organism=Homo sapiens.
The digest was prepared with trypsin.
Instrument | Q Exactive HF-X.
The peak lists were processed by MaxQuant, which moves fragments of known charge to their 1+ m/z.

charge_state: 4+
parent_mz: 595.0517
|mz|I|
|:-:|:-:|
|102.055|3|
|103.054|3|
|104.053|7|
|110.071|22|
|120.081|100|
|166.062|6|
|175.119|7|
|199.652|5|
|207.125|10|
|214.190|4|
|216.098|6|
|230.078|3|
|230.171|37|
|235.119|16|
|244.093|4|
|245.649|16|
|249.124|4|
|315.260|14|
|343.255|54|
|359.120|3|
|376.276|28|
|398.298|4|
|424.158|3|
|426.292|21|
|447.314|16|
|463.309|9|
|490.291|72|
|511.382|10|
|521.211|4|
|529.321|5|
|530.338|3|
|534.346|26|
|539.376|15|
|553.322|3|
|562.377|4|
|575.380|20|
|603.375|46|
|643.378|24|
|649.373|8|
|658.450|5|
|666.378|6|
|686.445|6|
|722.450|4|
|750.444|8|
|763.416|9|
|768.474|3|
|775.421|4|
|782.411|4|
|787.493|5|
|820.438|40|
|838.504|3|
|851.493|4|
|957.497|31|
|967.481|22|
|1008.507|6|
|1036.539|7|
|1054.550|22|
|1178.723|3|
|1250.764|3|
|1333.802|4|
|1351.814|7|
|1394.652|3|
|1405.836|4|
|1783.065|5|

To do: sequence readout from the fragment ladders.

Precursor: m/z 595.0517; charge: 4+; neutral mass: 2376.178 Da.

y ladder as read from the C-terminus, with water plus a proton (19.018) as the base:
y1 376.276: +357.258 = K(+229.16)
y2 447.314: +71.038 = A
y3 534.346: +87.032 = S
y4 649.373: +115.027 = D
y5 763.416: +114.043 = N
y6 820.438: +57.022 = G
y7 957.497: +137.059 = H
y8 1054.550: +97.053 = P
From the last y ion up to MH+: 1322.63 = a stretch of undetermined residues

b fragments, read from the N-terminus, starting with one proton (1.007):
b1 343.255: +342.248 = L/I with the terminal +229.16
b2 490.291: +147.036 = M(+15.99)
b3 603.375: +113.084 = L/I
b4 750.444: +147.069 = F
b5 851.493: +101.049 = T

Given the precursor mass, the b ion at 851.493 and the y ion at 1054.550 break bonds that are 472.15 apart: a stretch of undetermined residues

That gives (tmt)-LM(ox)LFT(472.15 Da)PHGNDSAK(tmt); these steps do not settle the rest. Read L as L or I.

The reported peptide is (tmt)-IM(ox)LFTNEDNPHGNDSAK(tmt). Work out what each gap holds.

- NEDN: calculated 472.155, observed 472.15
Its calculated mass is 2376.179 Da, and the precursor gives 2376.178.

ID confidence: 0.99
Peak assignments:
120.081 imm F
490.291 b2
343.255 b1
603.375 b3
820.438 y6
230.171 cleaved tag
957.497 y7
376.276 y1
534.346 y3
1054.550 y8
110.071 imm H
426.292 b2-CH4SO
575.380 a3
447.314 y2
235.119 int(PH)
539.376 b3-CH4SO
315.260 a1
207.125 int(PH-CO)
763.416 y5
750.444 b4
649.373 y4
1036.539 y8-H2O
104.053 imm M
216.098 int(TN)
686.445 b4-CH4SO
787.493 b5-CH4SO
851.493 b5
521.211 int(PHGND)
244.093 int(NE)
249.124 int(FT)
722.450 a4
230.078 int(DN)
359.120 int(NED)
1394.652 y11-H2O
424.158 int(HGND)
102.055 imm E